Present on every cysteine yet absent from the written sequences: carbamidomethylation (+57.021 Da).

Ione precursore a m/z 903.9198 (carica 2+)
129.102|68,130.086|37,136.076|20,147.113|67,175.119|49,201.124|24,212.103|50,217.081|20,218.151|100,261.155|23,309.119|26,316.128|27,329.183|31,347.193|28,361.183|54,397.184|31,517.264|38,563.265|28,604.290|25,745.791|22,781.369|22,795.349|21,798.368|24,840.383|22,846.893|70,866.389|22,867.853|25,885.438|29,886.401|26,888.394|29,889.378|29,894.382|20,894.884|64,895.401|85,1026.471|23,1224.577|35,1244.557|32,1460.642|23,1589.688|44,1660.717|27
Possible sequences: {"NPNAADSRAEAFSEEAK": "almost certain"}
Mods: none | Calculated mass: 1805.8180 Da | Explained intensity: 65% | Organism: Caenorhabditis elegans | Precursor neutral mass: 1805.825 Da | Residues the ladder does not order: N3-A4, A5-D6, S7-E10, A11-F12, S13-E14
Fragment annotation:
129.102|68 (y1-H2O),130.086|37 (y1-NH3),136.076|20 (?),147.113|67 (y1),175.119|49 (?),201.124|24 (y2-NH3),212.103|50 (b2),217.081|20 (int(SE)),218.151|100 (y2),261.155|23 (?),309.119|26 (b3-NH3),316.128|27 (?),329.183|31 (y3-H2O),347.193|28 (y3),361.183|54 (?),397.184|31 (b4),517.264|38 (?),563.265|28 (y5),604.290|25 (y11-NH3++),745.791|22 (?),781.369|22 (y7),795.349|21 (b15++),798.368|24 (y15++),840.383|22 (?),846.893|70 (y16++),866.389|22 (?),867.853|25 (?),885.438|29 (?),886.401|26 (?),888.394|29 (?),889.378|29 (?),894.382|20 (?),894.884|64 (?),895.401|85 (p-NH3++),1026.471|23 (b10),1224.577|35 (y11),1244.557|32 (b12),1460.642|23 (b14),1589.688|44 (b15),1660.717|27 (b16)

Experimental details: Species listed for the study: Caenorhabditis elegans and Homo sapiens. Enzyme used for proteolysis: trypsin. Instrument used: Q Exactive HF. Fragmentation used: HCD.